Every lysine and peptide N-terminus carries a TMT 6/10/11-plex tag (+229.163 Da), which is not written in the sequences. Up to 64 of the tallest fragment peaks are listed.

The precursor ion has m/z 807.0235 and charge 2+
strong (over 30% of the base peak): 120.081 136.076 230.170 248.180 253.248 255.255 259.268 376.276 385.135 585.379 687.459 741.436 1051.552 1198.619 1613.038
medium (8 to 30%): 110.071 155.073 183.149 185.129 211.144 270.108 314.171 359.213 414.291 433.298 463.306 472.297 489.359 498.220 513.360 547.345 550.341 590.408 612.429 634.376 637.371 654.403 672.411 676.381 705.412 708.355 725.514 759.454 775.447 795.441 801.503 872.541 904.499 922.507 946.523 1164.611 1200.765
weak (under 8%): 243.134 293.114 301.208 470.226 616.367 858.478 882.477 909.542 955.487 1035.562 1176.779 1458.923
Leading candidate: AIVVLLVNEGK
Assignment confidence: probable
Formula: C69[13C]8H135N15[15N]2O19 | Monoisotopic mass: 1612.0329 Da | Mass error: -0.3 ppm | Residues whose order the peaks leave open: N8-E9
Annotated peaks: [(1613.038, "parent"), (376.276, "y1"), (230.170, "cleaved tag"), (612.429, "b4"), (513.360, "b3"), (676.381, "y4"), (414.291, "b2"), (433.298, "y2"), (725.514, "b5"), (775.447, "y5"), (301.208, "b1")]

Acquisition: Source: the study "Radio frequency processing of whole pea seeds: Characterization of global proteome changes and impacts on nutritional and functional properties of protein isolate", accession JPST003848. The sample derives from Lathyrus oleraceus subsp. oleraceus. Sample conditions: material: seed protein isolate. Proteolytic enzyme: trypsin. MS instrument: Q Exactive.